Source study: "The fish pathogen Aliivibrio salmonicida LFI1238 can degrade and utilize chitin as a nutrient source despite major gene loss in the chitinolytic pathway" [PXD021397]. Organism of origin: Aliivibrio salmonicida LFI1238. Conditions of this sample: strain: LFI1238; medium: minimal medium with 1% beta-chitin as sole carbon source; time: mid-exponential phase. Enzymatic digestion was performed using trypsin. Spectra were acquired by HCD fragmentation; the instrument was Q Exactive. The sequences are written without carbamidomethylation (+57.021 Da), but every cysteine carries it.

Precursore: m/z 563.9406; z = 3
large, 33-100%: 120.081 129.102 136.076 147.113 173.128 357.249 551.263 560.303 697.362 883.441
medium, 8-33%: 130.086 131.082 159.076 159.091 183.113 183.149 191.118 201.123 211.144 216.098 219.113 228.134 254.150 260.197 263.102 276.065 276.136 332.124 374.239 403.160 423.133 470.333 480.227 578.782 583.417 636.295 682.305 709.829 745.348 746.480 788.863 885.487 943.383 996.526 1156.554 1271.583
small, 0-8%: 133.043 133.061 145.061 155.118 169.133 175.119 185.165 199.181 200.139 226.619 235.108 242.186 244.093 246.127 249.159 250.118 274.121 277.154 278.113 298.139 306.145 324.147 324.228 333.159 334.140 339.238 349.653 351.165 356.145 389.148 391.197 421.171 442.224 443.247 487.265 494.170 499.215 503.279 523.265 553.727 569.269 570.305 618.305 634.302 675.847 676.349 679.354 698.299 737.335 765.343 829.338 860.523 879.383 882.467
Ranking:
1) ISAFDCIWHGEGGLK | 0.99
PTMs: only the fixed ones | Chemical formula: C76H112N20O22S | Calculated monoisotopic mass: 1688.7981 Da | Explained intensity: 58% | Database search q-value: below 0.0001 | Protein: Phosphoribosylaminoimidazole-succinocarboxamide synthase (purC, B6EMJ7) | Protein positions: 64-78 | Residues the ladder does not order: none
Fragment annotation:
120.08,Imm-F
129.10,y1-H2O+
130.09,y1-NH3+
131.08,internal SA-CO
133.04,Imm-C(cam)
147.11,y1+
159.08,internal SA
159.09,Imm-W
173.13,a2+
183.11,b2-H2O+
191.12,internal AF-CO
201.12,b2+
219.11,internal AF
228.13,internal GGL
235.11,internal FD-CO
242.19,y2-H2O+
244.09,internal GEG
246.13,internal CI-CO
254.15,b3-H2O+
260.20,y2+
263.10,internal FD
274.12,internal CI
276.07,internal DC
306.15,internal SAF
324.15,internal WH
334.14,internal AFD
374.24,y4+
389.15,internal DCI
421.17,internal SAFD
423.13,internal FDC
442.22,y8++
494.17,internal AFDC
503.28,y5+
560.30,y6+
578.78,y10++
636.30,y11++
679.35,y7-H2O+
697.36,y7+
709.83,y12++
745.35,y13++
788.86,y14++
883.44,y8+
996.53,y9+
1156.55,y10+
1271.58,y11+
Probable co-eluting peptide: KGM(ox)FAM(ox)MNYLLPLK [z=3] - b3+ 333.16, y3+ 357.25, y4+ 470.33, b4+ 480.23, b5+ 551.26, y5+ 583.42, b6+ 698.30, y6+ 746.48, b7+ 829.34, y7+ 860.52, b8+ 943.38